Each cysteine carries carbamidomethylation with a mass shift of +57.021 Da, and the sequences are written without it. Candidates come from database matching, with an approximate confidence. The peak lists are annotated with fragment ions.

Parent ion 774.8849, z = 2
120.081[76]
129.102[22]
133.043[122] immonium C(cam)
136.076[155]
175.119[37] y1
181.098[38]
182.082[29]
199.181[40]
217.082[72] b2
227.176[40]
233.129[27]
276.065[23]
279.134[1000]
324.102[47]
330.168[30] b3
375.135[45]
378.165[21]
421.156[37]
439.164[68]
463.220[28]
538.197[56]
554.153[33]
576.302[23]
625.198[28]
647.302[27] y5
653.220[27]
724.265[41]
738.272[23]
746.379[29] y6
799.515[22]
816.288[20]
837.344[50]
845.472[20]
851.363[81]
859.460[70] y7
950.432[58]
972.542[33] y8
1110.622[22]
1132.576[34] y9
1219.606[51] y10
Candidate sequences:
1. SELSCIIVDDIER: 0.90
Modifications: only the fixed ones
Elemental formula: C64H109N17O25S
Precursor mass error: +3.3 ppm
Matched intensity: 19%
Bonds covered: 8 of 12
Order taken from the database: S1-E2, D9-E12

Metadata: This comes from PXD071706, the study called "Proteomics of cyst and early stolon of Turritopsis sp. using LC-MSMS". Cleaved with trypsin. Data were collected with HCD fragmentation on LTQ Orbitrap.